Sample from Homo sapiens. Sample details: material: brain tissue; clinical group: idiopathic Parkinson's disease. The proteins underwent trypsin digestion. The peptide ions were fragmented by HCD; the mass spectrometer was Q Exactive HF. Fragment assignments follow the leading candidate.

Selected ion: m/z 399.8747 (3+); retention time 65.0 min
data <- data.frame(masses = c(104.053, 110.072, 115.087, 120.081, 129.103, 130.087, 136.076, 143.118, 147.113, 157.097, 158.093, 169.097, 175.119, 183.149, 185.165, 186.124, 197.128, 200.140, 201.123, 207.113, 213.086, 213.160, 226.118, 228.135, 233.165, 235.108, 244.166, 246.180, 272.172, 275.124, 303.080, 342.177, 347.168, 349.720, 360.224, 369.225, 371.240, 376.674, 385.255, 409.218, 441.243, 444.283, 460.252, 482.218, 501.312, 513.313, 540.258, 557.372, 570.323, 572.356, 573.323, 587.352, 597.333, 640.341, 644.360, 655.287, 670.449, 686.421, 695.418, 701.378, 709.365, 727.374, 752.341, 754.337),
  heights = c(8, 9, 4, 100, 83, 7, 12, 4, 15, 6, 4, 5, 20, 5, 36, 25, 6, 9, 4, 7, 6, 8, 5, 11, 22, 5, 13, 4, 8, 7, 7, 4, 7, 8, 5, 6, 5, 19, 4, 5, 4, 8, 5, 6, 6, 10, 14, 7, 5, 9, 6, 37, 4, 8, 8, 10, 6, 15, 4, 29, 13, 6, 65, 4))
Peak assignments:
ion	m/z
y1	175.119
y3	409.218
y4	540.258
y5	655.287
y6	752.341
y6 2+	376.674
b5 2+	272.172
y1-NH3	158.093
b6-H2O	640.341
a2	233.165
Imm-M	104.053
Imm-F	120.081
Imm-Y	136.076
Sequence: FIGKPDMAYR
Estimated probability: 99%
Competing matches: none
Modified residues: none; Molecular formula: C55H84N14O14S; Calculated mass: 1196.6012 Da; Precursor error: +0.9 ppm; Matched intensity: 36%; Bond coverage: 5 of 9; Source protein: Synaptosomal-associated protein 47 (SNAP47, Q5SQN1); Observed mass: 1196.602 Da; Residues the ladder does not order: F1-K4, A8-Y9
Probable second peptide in the scan: VGMQIPR, charge 2, m/z 400.73; its peaks: b2 157.097, y3 385.255, y4 513.313, y5 644.360, y6 701.378